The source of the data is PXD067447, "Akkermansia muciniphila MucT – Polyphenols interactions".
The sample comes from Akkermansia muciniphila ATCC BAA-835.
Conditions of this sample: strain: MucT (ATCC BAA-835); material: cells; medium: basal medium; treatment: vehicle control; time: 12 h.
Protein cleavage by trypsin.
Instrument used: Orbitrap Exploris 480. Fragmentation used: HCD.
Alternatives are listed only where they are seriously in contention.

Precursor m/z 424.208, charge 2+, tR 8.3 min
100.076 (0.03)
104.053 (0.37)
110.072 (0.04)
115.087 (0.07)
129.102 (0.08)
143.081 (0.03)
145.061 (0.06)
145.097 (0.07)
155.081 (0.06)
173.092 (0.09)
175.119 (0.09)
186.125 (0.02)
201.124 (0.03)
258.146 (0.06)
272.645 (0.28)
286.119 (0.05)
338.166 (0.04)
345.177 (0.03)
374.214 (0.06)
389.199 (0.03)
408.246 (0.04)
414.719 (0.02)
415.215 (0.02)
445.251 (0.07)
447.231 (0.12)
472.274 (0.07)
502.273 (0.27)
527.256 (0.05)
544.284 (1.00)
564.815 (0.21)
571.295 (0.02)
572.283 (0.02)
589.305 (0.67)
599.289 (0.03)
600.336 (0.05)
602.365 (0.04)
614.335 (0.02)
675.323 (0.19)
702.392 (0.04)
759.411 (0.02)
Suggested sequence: ATMPGNTR
Estimated probability: 0.99
Formula: C33H58N12O12S
Intensity explained: 53%
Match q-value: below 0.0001
Source protein: Conserved hypothetical membrane protein (Amuc_0135, B2ULT5)
Protein positions: 360-367
Residues whose order the peaks leave open: A1-T2, G5-T7
Fragment annotation:
544.284 y5
104.053 imm. M
272.645 y5^2
675.323 y6
447.231 y4
175.119 y1
173.092 b2
145.097 a2
155.081 b2-H2O
527.256 y5-NH3
286.119 b3-H2O
338.166 y6^2
Likely interfering peptide: SGLSGAAQR [z=2] - b2 145.061, b3 258.146, b4 345.177, y3 374.214, y4 445.251, y5 502.273, y6 589.305, y7 702.392, y8 759.411